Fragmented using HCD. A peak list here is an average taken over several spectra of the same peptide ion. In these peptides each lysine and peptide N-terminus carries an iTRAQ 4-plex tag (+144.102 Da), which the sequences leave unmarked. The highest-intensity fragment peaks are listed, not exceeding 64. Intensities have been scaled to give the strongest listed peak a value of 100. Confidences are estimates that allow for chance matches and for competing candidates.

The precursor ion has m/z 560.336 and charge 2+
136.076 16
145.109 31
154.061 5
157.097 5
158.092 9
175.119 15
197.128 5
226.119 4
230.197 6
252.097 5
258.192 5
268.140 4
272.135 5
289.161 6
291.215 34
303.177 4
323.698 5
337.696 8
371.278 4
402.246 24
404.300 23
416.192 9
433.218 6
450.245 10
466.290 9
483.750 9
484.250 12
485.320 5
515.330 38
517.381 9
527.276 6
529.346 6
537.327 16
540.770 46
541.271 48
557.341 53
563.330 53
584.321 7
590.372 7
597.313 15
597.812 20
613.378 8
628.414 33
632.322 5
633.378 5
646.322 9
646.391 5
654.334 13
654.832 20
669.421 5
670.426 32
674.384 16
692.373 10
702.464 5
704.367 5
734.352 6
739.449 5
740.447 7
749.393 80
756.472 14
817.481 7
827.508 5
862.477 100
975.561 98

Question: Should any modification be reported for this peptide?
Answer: None to report.

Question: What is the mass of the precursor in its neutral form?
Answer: That works out to 1118.657 Da: (m/z − 1.00728) × 2.

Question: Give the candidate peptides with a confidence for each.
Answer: LIGELFQR
Confidence: 99%

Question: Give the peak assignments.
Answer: 145.109: cleaved tag, 158.092: y1-NH3, 175.119: y1, 230.197: a1, 258.192: b1, 303.177: y2, 371.278: b2, 433.218: y3-NH3, 450.245: y3, 529.346: a4, 557.341: b4, 563.330: y4, 670.426: b5, 692.373: y5, 749.393: y6, 862.477: y7

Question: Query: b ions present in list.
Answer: b1, b2, b4 and b5.

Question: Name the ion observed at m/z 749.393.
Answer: Peak m/z 749.393 -> y6: the last 6 residues (GELFQR), charge 1+.

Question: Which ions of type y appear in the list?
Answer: y1, y2, y3, y4, y5, y6 and y7.